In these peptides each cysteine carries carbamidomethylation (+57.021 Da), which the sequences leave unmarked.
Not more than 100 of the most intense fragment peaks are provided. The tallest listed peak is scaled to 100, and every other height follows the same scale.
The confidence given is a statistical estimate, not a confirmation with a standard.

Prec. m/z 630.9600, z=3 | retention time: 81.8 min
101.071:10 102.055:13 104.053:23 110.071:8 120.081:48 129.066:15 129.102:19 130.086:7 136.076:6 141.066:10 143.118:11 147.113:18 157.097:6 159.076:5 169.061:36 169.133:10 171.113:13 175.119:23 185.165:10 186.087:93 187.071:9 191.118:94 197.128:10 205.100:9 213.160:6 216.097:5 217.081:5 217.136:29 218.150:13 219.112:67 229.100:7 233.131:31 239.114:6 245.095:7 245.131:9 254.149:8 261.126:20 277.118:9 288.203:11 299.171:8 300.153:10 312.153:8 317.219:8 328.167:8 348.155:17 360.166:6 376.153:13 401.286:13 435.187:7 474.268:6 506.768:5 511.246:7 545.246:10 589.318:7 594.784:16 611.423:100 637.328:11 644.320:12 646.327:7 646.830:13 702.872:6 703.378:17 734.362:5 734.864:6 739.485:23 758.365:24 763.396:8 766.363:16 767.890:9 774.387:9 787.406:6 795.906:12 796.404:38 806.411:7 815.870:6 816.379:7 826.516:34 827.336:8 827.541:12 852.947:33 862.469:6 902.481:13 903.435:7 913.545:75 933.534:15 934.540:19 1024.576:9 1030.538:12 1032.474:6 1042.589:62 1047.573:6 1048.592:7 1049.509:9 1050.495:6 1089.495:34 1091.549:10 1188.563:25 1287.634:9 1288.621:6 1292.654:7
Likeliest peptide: M(+15.99)LDPMVVGEEHYEVAR
Confidence: 95%
Modified residues: oxidation on M1; Error: -3.7 ppm; Bond coverage: 11 of 15; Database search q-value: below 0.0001; Neutral mass: 1889.858 Da
Fragment annotation:
102.055: Imm-E
104.053: Imm-M
110.071: Imm-H
136.076: Imm-Y
175.119: y1
197.128: b2-CH4SO
233.131: a2
261.126: b2
312.153: b3-CH4SO
348.155: a3
376.153: b3
474.268: y4
545.246: y9(2+)
594.784: y10(2+)
637.328: y5
644.320: y11(2+)
758.365: y13(2+)
774.387: y6
815.870: y14(2+)
903.435: y7
1032.474: y8
1089.495: y9
1188.563: y10
1287.634: y11
Another precursor seems to contribute: AFESSQPILLR (2+), giving b2 219.112, y2 288.203, y3 401.286, b4 435.187, y5 611.423, y6 739.485, y7 826.516, y8 913.545, y9 1042.589

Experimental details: Proteolysis was carried out with trypsin. Fragment spectra were generated by HCD and measured on Orbitrap Exploris 480.